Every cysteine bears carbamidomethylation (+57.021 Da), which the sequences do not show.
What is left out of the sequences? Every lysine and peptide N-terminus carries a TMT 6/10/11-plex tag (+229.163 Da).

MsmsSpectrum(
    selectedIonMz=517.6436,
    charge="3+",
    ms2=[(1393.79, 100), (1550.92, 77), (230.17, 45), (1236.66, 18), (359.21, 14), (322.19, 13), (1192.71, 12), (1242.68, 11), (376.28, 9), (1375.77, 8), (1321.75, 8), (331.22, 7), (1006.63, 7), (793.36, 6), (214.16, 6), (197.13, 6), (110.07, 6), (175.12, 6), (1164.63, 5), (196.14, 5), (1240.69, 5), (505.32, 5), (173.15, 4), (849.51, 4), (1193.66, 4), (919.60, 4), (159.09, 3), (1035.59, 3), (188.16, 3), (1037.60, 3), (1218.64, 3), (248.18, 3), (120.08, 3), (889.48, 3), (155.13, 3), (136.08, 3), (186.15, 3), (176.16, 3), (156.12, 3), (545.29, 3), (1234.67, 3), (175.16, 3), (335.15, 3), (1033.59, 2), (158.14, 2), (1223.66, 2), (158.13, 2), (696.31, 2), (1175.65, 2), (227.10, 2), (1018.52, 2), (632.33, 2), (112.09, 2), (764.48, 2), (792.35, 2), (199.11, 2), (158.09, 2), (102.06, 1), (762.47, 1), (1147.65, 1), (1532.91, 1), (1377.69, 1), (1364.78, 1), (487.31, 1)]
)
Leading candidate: EWSGKEK
Conf.: probable, 90%
Mods: only the fixed ones | Elemental formula: C62[13C]12H118N13[15N]3O19 | Explained intensity: 40% | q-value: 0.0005 | Source protein: Pre-B-cell leukemia transcription factor-interacting protein 1 (PBXIP1, Q96AQ6) | Protein positions: 471-477 | Precursor neutral mass: 1549.909 Da
Identified fragments:
Imm-E 102.06
Imm-W 159.09
cleaved tag 230.17
a1 331.22
b1 359.21
y1 376.28
y2-H2O 487.31
y2 505.32
b2 545.29
b3 632.33
y4 919.60
y5 1006.63
a6 1147.65
b6 1175.65
y6 1192.71
parent 1550.92

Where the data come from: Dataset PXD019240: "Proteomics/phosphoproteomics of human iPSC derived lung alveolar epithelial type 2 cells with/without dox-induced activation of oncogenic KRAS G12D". Taxonomy: Homo sapiens. Conditions of this sample: strain: iPSC line with NKX2-1 GFP and SFTPC tdTomato reporters; material: iPSC-derived alveolar epithelial type 2 cells; genotype: doxycycline-inducible KRAS G12D in AAVS1; extract: whole proteome; tmt mix: doxycycline vs vehicle. The enzyme used for digestion was trypsin. The instrument was Q Exactive HF-X. Where isotope peaks gave a fragment's charge, it was converted to its singly charged m/z.